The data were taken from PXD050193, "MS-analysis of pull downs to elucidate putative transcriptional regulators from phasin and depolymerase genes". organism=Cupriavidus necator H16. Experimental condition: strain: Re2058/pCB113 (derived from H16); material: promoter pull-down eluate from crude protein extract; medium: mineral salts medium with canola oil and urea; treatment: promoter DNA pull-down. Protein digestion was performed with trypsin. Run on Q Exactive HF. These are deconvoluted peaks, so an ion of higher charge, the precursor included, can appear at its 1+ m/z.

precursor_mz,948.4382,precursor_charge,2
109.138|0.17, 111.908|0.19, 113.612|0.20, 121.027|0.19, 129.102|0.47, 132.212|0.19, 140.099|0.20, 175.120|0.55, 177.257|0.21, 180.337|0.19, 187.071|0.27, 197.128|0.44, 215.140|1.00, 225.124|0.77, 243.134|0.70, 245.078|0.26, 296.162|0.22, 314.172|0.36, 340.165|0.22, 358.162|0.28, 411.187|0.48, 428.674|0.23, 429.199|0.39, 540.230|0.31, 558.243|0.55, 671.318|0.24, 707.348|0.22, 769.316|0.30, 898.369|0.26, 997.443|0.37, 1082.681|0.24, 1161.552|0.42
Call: (ac)-SLADELEVVEGM(ox)QFDR, probability 90%
Mods: acetylation on the N-terminus and oxidation on M12; Calculated monoisotopic mass: 1894.8619 Da; Precursor error: -0.0 ppm; Bond coverage: 8 of 15; From protein: Chaperonin GroEL (groEL, Q0KDR7)
Matched peaks: 175.120 [y1], 898.369 [y7], 997.443 [y8], 243.134 [b2], 314.172 [b3], 429.199 [b4], 558.243 [b5], 671.318 [b6], 1161.552 [y10-64], 225.124 [b2-18], 296.162 [b3-18], 411.187 [b4-18], 540.230 [b5-18], 215.140 [a2], 187.071 [internal AD], 245.078 [internal DE], 358.162 [internal DEL]